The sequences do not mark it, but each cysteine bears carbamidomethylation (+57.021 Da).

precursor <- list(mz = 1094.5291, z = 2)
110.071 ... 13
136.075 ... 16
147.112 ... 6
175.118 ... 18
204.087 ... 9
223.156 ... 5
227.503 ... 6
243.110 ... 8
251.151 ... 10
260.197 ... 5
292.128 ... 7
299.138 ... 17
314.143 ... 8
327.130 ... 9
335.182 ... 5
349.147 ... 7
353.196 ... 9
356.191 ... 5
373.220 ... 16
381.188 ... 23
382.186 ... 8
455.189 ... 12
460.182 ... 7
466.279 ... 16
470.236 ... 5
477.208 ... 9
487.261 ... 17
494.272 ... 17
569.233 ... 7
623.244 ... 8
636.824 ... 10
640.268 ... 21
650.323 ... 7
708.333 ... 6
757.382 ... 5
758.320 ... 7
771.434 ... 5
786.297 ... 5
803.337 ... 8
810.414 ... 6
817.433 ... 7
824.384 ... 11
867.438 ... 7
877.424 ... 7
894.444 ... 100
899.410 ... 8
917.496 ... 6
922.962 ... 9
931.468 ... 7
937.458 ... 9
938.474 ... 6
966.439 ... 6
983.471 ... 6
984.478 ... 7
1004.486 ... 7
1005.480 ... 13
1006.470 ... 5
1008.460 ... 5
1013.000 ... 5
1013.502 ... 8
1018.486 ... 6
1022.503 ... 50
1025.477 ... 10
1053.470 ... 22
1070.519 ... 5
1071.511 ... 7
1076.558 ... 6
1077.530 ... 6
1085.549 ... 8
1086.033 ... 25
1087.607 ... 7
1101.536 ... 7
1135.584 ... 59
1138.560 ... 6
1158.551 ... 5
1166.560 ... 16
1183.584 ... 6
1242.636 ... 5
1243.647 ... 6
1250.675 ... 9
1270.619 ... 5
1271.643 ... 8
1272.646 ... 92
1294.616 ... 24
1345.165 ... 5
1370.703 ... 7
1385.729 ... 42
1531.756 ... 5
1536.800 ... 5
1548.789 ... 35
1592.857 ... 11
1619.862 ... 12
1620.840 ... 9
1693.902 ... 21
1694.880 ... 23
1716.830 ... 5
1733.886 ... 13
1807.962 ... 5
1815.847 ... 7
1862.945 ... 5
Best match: YYQNAYLHLQPFYNPTR
ID confidence: almost certain, 99%
Mods: none
Theoretical neutral mass: 2187.0538 Da
Share of listed intensity explained: 63%
Bonds covered: 14 of 16
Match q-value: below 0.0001
Source protein: Alpha-2-macroglobulin like 1 (A2ML1, F1MB32)
Measured neutral mass: 2187.044 Da
Residues the ladder does not order: P11-F12, P15-T16
Fragment ions:
110.071: H immonium
136.075: Y immonium
175.118: y1
223.156: int(LH-CO)
243.110: int(QN)
251.151: int(LH)
292.128: int(YQ)
299.138: a2
314.143: int(QNA)
327.130: b2
349.147: int(NAY)
356.191: y3-NH3
373.220: y3
455.189: b3
470.236: y4-NH3
477.208: int(YQNA)
487.261: y4
569.233: b4
623.244: b5-NH3
636.824: y10²⁺
640.268: b5
650.323: y5
803.337: b6
810.414: y13²⁺
867.438: y14²⁺
877.424: y7-NH3
894.444: y7
922.962: y15-NH3²⁺
931.468: y15²⁺
1004.486: y8-H2O
1005.480: y8-NH3
1013.000: y16²⁺
1013.502: y16²⁺ M+1
1022.503: y8
1025.477: a8
1053.470: b8
1135.584: y9
1138.560: a9
1166.560: b9
1272.646: y10
1294.616: b10
1385.729: y11
1531.756: y12-NH3
1548.789: y12
1716.830: y14-NH3
1815.847: b14

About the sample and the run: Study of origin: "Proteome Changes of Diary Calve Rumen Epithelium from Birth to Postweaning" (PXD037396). organism=Bos taurus. Rumen epithelium ground in liquid nitrogen, lysed in urea buffer, reduced, alkylated, acetone precipitated, trypsin digested and C18 desalted. Label-free nanoLC-MS/MS on a C18 column with a Q Exactive HF, data-dependent top-40 HCD. Recorded for this sample: strain: Holstein; material: rumen epithelium. The proteins had been digested by trypsin. Spectra from Q Exactive HF, fragmentation method HCD.